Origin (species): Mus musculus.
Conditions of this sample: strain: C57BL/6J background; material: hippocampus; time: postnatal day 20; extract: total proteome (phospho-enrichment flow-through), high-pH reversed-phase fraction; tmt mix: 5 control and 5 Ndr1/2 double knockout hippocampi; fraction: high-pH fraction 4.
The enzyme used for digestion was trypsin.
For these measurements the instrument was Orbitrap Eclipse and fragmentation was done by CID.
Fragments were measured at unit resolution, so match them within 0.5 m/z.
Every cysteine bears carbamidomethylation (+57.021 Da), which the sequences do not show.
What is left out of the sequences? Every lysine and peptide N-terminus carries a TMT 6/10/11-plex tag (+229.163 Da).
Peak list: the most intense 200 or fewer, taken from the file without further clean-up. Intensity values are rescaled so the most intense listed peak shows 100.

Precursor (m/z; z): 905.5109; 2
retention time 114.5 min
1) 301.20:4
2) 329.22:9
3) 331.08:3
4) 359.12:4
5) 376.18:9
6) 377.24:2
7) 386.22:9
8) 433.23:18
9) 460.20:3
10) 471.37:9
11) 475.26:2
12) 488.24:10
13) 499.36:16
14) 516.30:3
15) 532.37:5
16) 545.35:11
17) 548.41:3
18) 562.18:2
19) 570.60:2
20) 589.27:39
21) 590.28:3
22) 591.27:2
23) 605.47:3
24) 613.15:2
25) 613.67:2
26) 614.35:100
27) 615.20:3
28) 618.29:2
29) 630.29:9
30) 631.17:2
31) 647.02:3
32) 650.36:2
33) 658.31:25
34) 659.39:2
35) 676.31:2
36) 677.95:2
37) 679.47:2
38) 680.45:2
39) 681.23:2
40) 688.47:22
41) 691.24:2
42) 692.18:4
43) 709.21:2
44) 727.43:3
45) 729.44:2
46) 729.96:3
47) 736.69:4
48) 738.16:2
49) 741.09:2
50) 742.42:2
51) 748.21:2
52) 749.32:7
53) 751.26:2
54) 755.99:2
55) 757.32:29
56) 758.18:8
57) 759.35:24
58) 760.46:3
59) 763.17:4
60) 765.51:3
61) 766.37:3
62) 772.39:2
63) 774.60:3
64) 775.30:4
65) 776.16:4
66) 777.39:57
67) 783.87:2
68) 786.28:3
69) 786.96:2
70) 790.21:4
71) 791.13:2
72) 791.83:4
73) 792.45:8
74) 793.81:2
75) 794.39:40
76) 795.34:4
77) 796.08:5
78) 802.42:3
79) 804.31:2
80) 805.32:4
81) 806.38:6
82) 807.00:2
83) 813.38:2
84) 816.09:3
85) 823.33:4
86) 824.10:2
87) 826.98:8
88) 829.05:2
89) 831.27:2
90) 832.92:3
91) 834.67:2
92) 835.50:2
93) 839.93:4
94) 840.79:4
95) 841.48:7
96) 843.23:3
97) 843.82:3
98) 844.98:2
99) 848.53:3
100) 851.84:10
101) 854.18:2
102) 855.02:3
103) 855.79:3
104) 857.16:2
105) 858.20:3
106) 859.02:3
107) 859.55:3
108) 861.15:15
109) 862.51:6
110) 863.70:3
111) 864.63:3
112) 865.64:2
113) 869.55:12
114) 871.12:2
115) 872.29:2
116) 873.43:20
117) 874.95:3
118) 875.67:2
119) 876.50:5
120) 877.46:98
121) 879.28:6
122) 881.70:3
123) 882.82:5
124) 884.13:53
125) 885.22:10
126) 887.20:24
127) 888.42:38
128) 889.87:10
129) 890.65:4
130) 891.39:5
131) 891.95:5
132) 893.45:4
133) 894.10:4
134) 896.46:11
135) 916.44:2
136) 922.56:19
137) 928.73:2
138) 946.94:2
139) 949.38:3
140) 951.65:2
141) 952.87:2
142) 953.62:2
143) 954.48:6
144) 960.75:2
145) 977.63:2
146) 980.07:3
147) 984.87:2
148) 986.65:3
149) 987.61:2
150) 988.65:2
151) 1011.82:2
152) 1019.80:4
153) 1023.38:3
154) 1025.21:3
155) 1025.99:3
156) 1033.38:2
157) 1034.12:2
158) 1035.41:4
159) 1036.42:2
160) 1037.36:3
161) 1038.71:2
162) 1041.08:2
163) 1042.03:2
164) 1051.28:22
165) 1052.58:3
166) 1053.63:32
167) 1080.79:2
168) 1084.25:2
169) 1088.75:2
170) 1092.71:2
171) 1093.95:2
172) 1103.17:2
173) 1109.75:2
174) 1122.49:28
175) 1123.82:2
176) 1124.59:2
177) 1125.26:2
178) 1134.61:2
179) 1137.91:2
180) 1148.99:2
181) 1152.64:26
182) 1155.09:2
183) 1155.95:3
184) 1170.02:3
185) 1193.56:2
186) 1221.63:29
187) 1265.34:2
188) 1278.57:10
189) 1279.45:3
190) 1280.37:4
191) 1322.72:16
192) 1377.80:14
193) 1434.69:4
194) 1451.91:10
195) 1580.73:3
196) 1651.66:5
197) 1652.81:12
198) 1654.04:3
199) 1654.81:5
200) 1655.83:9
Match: EEGIVMYAVGVGK
Probability correct: 0.99
Formula: C76[13C]8H138N16[15N]2O23S
Monoisotopic mass: 1809.0112 Da
Mass error: -2.2 ppm
Explained intensity: 33%
Source protein: Matrilin-4 (Matn4, O89029)
Protein positions: 517-529
Precursor neutral mass: 1809.007 Da
Order not shown by the fragments: none
What each peak is: {"589.27": "y4", "888.42": "b6", "1053.63": "y8", "1221.63": "b9", "757.32": "b5", "1122.49": "b8", "1152.64": "y9", "658.31": "b4", "759.35": "y6", "688.47": "y5", "1051.28": "b7", "922.56": "y7", "433.23": "y2", "1322.72": "y11", "1377.80": "b11", "545.35": "b3", "896.46": "prec-18^2", "1451.91": "y12", "1278.57": "b10", "488.24": "b2", "376.18": "y1", "630.29": "a4", "758.18": "b5 13C", "532.37": "y3", "760.46": "y6 13C", "331.08": "a1", "460.20": "a2", "590.28": "y4 13C", "1279.45": "b10 13C", "377.24": "y1 13C", "659.39": "b4 13C"}